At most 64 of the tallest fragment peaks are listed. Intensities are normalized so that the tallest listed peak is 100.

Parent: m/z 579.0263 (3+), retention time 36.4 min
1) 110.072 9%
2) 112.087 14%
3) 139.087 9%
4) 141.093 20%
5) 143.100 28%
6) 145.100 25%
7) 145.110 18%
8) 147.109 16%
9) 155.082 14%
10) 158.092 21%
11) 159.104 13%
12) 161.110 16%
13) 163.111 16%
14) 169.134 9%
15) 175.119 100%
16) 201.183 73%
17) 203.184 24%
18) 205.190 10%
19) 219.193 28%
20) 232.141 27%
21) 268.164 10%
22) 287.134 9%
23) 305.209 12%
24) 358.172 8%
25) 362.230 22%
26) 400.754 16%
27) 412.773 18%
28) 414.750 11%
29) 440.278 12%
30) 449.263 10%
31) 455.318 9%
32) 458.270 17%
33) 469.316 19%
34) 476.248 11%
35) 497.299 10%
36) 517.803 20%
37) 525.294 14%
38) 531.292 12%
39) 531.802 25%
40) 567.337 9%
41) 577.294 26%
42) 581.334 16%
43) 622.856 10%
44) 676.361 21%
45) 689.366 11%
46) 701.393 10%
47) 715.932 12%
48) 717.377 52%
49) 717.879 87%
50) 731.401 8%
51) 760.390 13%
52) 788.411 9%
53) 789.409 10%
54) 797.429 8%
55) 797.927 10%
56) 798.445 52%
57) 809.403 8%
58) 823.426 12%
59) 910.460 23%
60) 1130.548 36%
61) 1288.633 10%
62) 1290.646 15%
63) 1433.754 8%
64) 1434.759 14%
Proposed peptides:
1) [iTRAQ8plex]-SK[iTRAQ8plex]LPGIVAEGR - 99%
PTMs: an iTRAQ 8-plex tag on the N-terminus and an iTRAQ 8-plex tag on K2
Mass error: -2.5 ppm
Matched intensity: 23%
Bond coverage: 6 of 10
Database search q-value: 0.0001
Protein match: Antithrombin-III (SERPINC1, P01008)
Protein's organism: Homo sapiens
Neutral mass: 1734.057 Da
Residues whose order the peaks leave open: S1-K2, G5-I6, V7-E9
Peak labels:
112.09: immonium R-NH3
158.09: y1-NH3+
175.12: y1+
232.14: y2+
268.16: internal LPG
412.77: b2++
469.32: b3++
531.29: y5+
701.39: y7+
798.45: y8+

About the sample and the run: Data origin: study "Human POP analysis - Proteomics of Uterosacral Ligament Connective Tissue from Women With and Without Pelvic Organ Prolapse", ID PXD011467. The sample was obtained from Homo sapiens. Sample conditions: material: uterosacral ligament connective tissue. For digestion, trypsin was used. Instrument of acquisition: Q Exactive.